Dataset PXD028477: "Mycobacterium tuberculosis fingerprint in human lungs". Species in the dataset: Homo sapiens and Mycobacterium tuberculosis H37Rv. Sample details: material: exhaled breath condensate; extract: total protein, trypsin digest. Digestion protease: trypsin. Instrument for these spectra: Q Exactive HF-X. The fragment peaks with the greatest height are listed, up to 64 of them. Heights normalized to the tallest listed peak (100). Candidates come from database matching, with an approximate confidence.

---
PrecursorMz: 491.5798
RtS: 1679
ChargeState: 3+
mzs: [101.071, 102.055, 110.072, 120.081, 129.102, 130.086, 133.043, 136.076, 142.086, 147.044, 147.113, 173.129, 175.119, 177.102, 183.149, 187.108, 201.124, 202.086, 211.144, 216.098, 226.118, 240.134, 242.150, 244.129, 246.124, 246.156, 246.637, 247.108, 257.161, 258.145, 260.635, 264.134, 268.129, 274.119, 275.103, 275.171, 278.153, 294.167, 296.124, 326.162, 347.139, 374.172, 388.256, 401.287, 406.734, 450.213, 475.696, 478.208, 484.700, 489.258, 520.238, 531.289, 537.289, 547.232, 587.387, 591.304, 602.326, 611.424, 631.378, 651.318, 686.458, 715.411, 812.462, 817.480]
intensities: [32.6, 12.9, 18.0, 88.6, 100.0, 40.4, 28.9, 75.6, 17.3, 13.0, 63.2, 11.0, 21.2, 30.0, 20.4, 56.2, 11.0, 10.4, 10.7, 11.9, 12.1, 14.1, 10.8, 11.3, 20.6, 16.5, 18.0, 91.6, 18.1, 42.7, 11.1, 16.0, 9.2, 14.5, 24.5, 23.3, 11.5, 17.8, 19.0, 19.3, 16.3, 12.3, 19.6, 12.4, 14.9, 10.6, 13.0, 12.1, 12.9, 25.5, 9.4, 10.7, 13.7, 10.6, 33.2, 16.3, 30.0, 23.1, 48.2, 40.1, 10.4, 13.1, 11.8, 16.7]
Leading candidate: QYGFC[Carbamidomethyl]K[Carboxymethyl]GSVIQK (confidence 75%)
Assigned peaks: 101.071 is a1 | 120.081 is imm(F) | 129.102 is y1-H2O | 130.086 is y1-NH3 | 133.043 is imm(C(cam)) | 136.076 is imm(Y) | 147.113 is y1 | 226.118 is internal GSV-H2O | 244.129 is internal GSV | 257.161 is y2-H2O | 258.145 is y2-NH3 | 264.134 is a2 | 274.119 is b2-H2O | 275.103 is b2-NH3 | 275.171 is y2 | 388.256 is y3 | 478.208 is b4-H2O | 484.700 is b8-H2O^2+ | 489.258 is y8^2+ | 591.304 is y10^2+ | 631.378 is y6 | 817.480 is y7